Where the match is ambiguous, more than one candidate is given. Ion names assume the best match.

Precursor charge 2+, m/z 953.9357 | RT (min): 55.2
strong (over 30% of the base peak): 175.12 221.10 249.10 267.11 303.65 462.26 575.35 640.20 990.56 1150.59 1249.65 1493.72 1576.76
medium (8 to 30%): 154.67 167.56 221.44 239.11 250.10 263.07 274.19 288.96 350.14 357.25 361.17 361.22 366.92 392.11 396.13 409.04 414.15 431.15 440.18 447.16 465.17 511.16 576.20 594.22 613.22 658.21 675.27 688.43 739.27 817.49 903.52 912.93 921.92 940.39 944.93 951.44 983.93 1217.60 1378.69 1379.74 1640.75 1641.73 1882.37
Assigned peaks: y1 175.12, a2 239.11, b2-H2O 249.10, int M[Oxidation]D 263.07, b2 267.11, y2 274.19, b3-CH4SO 350.14, y3 361.22, int M[Oxidation]DE 392.11, b3-H2O 396.13, b3 414.15, y4 462.26, b4-CH4SO 465.17, b4-H2O 511.16, y5 575.35, b5-H2O 640.20, b5 658.21, y6 688.43, b6-H2O 739.27, y8 903.52, p-H2O 2+ 944.93, y9 990.56, y10 1150.59, y11 1249.65, y12 1378.69, y13 1493.72, y14-CH4SO 1576.76, y14 1640.75
Ranking: {"EHM[Oxidation]DEVC[Carbamidomethyl]SSQLLTSVR": 0.99}
Monoisotopic mass: 1905.8561 Da
Precursor mass error: +0.4 ppm
Bonds covered: 13 of 15
Protein: Pericentriolar material 1 protein (PCM1, Q15154)
Position in protein: 1610-1625
Protein's organism: Homo sapiens
Observed mass: 1905.857 Da
Stretches of unproven order: E1-H2, S9-Q10

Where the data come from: The study's record names Caenorhabditis elegans and Homo sapiens. The digest was prepared with trypsin. Peptides were fragmented with HCD and the spectra were recorded on Q Exactive HF.